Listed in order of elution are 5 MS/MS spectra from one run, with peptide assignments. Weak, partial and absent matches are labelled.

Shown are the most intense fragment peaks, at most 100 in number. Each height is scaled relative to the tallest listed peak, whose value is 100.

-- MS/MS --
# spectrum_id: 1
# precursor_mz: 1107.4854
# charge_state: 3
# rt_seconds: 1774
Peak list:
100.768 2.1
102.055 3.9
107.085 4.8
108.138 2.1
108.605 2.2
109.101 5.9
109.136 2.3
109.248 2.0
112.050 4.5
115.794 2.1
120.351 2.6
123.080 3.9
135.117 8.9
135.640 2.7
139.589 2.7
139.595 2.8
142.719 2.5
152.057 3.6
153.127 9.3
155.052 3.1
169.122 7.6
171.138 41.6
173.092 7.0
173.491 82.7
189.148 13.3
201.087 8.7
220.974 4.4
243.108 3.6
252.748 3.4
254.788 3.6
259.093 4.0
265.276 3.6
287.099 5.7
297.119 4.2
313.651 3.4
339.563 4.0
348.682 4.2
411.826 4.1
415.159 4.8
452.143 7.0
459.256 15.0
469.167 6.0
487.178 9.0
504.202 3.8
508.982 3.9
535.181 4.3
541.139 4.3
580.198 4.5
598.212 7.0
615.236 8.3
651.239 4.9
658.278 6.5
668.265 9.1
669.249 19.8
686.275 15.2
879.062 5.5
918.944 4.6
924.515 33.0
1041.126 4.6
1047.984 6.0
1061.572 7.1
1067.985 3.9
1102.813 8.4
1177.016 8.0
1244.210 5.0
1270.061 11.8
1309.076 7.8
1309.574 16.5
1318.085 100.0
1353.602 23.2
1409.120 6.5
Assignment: AEGN(+0.98)NQAPGEEEEEEEEATNTHPPASLPSQK [0.30] / AEGNN(+0.98)QAPGEEEEEEEEATNTHPPASLPSQK [0.25]
These differ only in where the modification sits.
Peak annotations for the leading candidate: 102.06: Imm-E, 173.09: a2, 201.09: b2, 243.11: int NQ, 259.09: int EE, 287.10: int GN(+0.98)N, 415.16: int GN(+0.98)NQ, 459.26: y4, 469.17: b5-H2O, 487.18: b5, 598.21: b6-NH3, 615.24: b6, 658.28: a7, 668.27: b7-H2O, 669.25: b7-NH3, 686.28: b7, 924.52: y9, 1061.57: y10, 1309.08: y24-H2O++, 1309.57: y24-NH3++, 1318.09: y24++, 1353.60: y25++, 1409.12: y26-NH3++

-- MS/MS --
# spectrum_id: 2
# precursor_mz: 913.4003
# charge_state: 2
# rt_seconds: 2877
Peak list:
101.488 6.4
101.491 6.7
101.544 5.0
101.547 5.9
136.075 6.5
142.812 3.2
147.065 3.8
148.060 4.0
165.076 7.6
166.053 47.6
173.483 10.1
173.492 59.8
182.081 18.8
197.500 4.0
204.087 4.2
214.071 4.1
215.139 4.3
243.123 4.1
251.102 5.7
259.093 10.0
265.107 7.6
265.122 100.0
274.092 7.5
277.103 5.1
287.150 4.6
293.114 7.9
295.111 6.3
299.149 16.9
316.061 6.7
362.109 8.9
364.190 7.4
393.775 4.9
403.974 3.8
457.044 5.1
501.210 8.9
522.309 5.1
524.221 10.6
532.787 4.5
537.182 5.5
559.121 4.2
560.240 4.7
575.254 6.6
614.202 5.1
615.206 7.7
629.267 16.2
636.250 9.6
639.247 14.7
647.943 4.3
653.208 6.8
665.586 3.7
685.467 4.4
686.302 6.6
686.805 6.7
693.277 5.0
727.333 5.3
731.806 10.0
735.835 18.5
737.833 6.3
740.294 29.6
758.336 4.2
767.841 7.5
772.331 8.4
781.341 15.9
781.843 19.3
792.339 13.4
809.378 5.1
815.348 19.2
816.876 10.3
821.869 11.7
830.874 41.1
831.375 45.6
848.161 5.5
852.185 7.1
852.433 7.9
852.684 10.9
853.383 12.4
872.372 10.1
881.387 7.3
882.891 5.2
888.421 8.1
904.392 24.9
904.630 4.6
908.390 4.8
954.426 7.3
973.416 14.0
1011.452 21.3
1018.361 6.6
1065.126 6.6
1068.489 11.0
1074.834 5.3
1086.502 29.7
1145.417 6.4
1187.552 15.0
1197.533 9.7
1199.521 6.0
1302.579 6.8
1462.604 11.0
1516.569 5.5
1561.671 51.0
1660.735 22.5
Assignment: SHFEQWGTLTDC(+57.02)VVM(+15.99) [0.99]
Peak annotations: 166.05: y1, 215.14: int TL, 265.12: y2, 364.19: y3, 501.21: b4, 524.22: y4, 629.27: b5, 639.25: y5, 731.81: b12++, 740.29: y6, 772.33: b13-H2O++, 781.34: b13++, 781.84: b13++ 13C, 815.35: b6, 821.87: b14-H2O++, 830.87: b14++, 831.38: b14++ 13C, 853.38: y7, 872.37: b7, 904.39: precursor-H2O++, 954.43: y8, 973.42: b8, 1011.45: y9, 1068.49: b9-H2O, 1086.50: b9, 1187.55: b10, 1197.53: y10, 1302.58: b11, 1462.60: b12, 1561.67: b13, 1660.74: b14

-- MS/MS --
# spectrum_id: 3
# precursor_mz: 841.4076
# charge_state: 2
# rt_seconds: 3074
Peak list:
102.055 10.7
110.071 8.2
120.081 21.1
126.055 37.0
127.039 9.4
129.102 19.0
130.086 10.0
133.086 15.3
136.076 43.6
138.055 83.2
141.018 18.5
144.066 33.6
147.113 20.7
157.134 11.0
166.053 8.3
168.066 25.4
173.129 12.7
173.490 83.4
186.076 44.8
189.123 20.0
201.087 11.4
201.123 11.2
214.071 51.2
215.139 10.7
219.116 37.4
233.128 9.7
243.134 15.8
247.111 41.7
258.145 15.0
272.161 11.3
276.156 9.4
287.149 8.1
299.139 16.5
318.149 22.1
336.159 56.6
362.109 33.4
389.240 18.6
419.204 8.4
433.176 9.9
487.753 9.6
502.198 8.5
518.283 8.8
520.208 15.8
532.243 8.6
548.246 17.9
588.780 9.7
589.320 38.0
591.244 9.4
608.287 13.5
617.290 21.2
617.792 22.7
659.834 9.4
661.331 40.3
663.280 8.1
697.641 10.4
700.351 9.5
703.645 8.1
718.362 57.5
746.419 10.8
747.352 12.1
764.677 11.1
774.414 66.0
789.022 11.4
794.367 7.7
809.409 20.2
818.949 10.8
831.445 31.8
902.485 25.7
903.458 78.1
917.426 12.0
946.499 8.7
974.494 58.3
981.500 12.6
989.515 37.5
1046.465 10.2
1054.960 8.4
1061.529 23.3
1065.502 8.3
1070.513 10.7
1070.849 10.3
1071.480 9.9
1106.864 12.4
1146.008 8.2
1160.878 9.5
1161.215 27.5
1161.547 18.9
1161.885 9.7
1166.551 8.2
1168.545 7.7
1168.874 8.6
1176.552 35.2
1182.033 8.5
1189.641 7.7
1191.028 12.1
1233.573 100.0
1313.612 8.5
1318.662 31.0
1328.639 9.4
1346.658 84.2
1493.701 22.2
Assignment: RFDEILEASDGIM(+15.99)VA [0.99]
Peak annotations: 102.06: Imm-E, 120.08: Imm-F, 189.12: y2, 272.16: y3-CH4SO, 287.15: b2-NH3, 318.15: y3-H2O, 336.16: y3, 419.20: b3, 433.18: int DGIM(+15.99), 487.75: b8++, 548.25: b4, 588.78: b10++, 608.29: b11-H2O++, 617.29: b11++, 617.79: b11++ 13C, 661.33: b5, 746.42: a6, 747.35: b13++, 774.41: b6, 809.41: precursor-CH4SO++, 903.46: b7, 946.50: a8, 974.49: b8, 1061.53: b9, 1176.55: b10, 1233.57: b11, 1318.66: a12, 1328.64: b12-H2O, 1346.66: b12, 1493.70: b13

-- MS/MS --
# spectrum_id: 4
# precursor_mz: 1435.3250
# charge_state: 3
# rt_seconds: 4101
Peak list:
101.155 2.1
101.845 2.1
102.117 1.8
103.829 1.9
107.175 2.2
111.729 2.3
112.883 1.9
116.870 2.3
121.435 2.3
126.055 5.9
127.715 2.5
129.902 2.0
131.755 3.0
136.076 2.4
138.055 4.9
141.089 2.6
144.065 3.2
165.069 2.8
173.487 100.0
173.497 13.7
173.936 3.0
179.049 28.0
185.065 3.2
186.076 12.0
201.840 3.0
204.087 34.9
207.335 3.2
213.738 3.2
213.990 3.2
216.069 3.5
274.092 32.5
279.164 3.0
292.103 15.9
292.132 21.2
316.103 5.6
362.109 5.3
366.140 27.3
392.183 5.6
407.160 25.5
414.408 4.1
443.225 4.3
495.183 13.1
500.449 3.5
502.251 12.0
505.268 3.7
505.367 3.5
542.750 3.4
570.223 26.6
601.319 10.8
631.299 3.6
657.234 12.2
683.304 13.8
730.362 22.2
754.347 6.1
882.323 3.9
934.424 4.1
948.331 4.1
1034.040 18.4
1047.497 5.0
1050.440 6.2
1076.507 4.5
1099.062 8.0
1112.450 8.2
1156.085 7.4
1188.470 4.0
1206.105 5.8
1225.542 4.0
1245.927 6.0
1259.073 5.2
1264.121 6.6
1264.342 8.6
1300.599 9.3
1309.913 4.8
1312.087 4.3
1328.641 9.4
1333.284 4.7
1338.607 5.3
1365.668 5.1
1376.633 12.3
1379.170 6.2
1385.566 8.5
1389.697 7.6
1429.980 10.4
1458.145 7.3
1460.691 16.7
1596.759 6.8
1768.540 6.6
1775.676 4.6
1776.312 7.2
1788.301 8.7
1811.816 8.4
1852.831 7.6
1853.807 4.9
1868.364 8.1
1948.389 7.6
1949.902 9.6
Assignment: VSDTVVEPYNATLSIHQLVENTDETYC(+57.02)IDNEALYDIC(+57.02) [0.90]
Peak annotations: 136.08: Imm-Y, 179.05: y1, 292.13: y2, 392.18: int LYD, 407.16: y3, 502.25: b5, 505.27: int LYDI, 570.22: y4, 601.32: b6, 683.30: y5, 730.36: b7, 754.35: y6, 1034.04: b19++, 1112.45: y9, 1206.11: b22++, 1225.54: y10, 1385.57: y11, 1389.70: b13, 1458.15: y24++, 1596.76: b28++

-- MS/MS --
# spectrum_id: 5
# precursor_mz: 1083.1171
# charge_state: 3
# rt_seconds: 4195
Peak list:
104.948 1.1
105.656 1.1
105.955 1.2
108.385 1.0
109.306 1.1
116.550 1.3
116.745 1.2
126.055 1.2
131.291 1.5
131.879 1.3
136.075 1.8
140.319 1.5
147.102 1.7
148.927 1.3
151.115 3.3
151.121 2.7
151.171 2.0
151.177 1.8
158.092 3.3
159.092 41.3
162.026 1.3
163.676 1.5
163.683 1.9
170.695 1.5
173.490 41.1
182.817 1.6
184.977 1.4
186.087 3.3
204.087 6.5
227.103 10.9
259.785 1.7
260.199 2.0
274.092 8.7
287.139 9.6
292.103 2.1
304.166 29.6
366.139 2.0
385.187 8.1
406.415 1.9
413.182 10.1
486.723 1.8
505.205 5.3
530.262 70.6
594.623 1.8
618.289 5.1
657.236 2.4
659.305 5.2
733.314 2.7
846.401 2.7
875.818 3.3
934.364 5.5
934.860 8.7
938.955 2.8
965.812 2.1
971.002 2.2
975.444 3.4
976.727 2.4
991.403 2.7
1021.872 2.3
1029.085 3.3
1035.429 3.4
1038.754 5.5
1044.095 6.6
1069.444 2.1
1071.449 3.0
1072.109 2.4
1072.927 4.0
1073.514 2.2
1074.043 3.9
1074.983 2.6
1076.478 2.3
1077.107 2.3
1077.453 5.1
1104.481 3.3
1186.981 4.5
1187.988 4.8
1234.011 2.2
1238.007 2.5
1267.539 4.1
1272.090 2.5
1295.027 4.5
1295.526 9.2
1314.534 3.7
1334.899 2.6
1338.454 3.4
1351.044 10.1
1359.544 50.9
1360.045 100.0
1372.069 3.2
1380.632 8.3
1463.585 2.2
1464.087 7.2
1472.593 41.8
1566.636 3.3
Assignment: NADGFIDLEEYIGDM(+15.99)YSHDGNTDEPEWV [0.85]
Peak annotations: 136.08: Imm-Y, 158.09: a2, 159.09: Imm-W, 186.09: b2, 227.10: int EP, 304.17: y2, 413.18: int PEW, 505.21: b5, 530.26: y4, 618.29: b6, 659.31: y5, 733.31: b7, 846.40: b8, 934.36: y16++, 934.86: y16++ 13C, 975.44: b9, 1035.43: b18-NH3++, 1077.11: precursor-H2O+++, 1104.48: b10, 1186.98: b21++, 1267.54: b11, 1295.03: b23++, 1295.53: b23++ 13C, 1351.04: b24-NH3++, 1359.54: b24++, 1360.05: b24++ 13C, 1372.07: y23++, 1380.63: b12, 1463.59: b26-H2O++, 1464.09: b26-NH3++, 1472.59: b26++

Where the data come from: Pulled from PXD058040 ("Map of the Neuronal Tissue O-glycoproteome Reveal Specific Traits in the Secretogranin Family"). Sample source (organism): Homo sapiens. Sample details: strain: SH-SY5Y; material: conditioned culture medium (secretome); genotype: wild type; medium: serum-free RPMI. Protein cleavage by trypsin. Instrument: Orbitrap Fusion (fragmentation by HCD).